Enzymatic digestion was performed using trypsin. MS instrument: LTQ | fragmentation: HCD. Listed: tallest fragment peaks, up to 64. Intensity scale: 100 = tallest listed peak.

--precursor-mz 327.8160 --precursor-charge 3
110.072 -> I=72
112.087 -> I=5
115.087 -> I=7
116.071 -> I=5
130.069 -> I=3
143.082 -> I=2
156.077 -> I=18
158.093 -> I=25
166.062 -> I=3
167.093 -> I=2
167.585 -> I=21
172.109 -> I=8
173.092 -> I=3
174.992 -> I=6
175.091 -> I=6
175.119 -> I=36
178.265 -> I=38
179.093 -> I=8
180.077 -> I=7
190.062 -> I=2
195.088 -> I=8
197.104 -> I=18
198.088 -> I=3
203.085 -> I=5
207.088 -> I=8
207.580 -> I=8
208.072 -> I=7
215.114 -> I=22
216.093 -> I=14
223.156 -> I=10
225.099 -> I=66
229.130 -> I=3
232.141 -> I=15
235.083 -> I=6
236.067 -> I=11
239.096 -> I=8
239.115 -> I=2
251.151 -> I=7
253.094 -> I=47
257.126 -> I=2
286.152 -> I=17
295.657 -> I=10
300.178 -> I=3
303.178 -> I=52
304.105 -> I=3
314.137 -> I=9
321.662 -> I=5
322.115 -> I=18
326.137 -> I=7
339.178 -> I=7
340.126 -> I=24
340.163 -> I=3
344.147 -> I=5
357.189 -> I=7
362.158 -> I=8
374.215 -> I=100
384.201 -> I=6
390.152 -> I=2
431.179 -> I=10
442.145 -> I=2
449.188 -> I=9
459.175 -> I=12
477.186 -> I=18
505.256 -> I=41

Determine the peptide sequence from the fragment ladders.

The precursor ion at m/z 327.8160 carries charge 3+, so its neutral mass is 980.426 Da.

Starting from water plus a proton (19.018), the y series reads from the C-terminus:
y1 175.119: +156.101 = R
y2 232.141: +57.022 = G
y3 303.178: +71.037 = A
y4 374.215: +71.037 = A
y5 505.256: +131.041 = M
End of the y ladder to MH+: 476.18 = a gap that this step does not resolve

b ladder, read from the N-terminal end, beginning with a proton (1.007):
b2 253.094: +252.087 = a mass that would fit D + H
b3 340.126: +87.032 = S
b4 477.186: +137.060 = H

That gives {252.087}SHMAAGR; these steps do not settle the rest.

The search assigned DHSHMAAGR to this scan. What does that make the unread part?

The gap of 252.087 is DH, calculated 252.086.
Whole peptide: calculated 980.425 Da, measured 980.426.

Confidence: 99%
Ion assignments: 110.072 = imm(H); 112.087 = imm(R-NH3); 115.087 = int AA-CO; 143.082 = int AA; 158.093 = y(1)-NH3; 175.091 = int MA-CO; 175.119 = y(1); 203.085 = int MA; 215.114 = y(2)-NH3; 225.099 = a(2); 232.141 = y(2); 235.083 = b(2)-H2O; 239.096 = b(4)++; 253.094 = b(2); 286.152 = y(3)-NH3; 303.178 = y(3); 321.662 = y(6)++; 322.115 = b(3)-H2O; 340.126 = b(3); 344.147 = int HSH-H2O; 357.189 = y(4)-NH3; 362.158 = int HSH; 374.215 = y(4); 449.188 = a(4); 459.175 = b(4)-H2O; 477.186 = b(4); 505.256 = y(5)